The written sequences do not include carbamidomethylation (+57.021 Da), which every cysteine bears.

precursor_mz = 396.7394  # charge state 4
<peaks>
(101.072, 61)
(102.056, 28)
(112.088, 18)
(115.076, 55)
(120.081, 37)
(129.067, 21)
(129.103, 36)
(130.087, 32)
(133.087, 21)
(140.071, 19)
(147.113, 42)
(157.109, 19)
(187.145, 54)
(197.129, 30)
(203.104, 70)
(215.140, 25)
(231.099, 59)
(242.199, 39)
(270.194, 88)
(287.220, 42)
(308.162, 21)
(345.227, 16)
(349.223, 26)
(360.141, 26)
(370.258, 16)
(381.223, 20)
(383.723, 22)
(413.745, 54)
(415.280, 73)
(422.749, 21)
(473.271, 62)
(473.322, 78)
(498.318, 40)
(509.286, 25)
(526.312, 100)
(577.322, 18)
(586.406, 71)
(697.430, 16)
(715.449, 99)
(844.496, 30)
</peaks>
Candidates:
1. RIQQLTEEIGRLK (confidence 0.99)
Elemental formula: C68H122N22O21
Precursor error: +8.2 ppm
Cleavages seen: 8 of 12
Protein: Nucleoprotein TPR (TPR, P12270)
Position in protein: 1367-1379
Protein's organism: Homo sapiens
Measured neutral mass: 1582.928 Da
Peak assignments: {"526.312": "b4", "715.449": "y6", "270.194": "b2", "473.322": "y4", "586.406": "y5", "203.104": "internal TE-CO", "473.271": "y8(2+)", "101.072": "imm. Q", "231.099": "internal TE", "413.745": "y7-H2O(2+)", "187.145": "internal LT-CO", "147.113": "y1", "498.318": "a4", "242.199": "a2", "129.103": "y1-H2O", "130.087": "y1-NH3", "844.496": "y7", "197.129": "internal LT-H2O", "102.056": "imm. E", "349.223": "y6-H2O(2+)", "360.141": "internal TEE", "509.286": "b4-NH3", "215.140": "internal LT", "422.749": "y7(2+)", "381.223": "b3-NH3", "112.088": "imm. R-NH3", "370.258": "a3"}

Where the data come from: The sample derives from Homo sapiens. Sample details: method: Q Exactive, LC-MS/MS. Digestion protease: trypsin. Method used for fragmentation: HCD.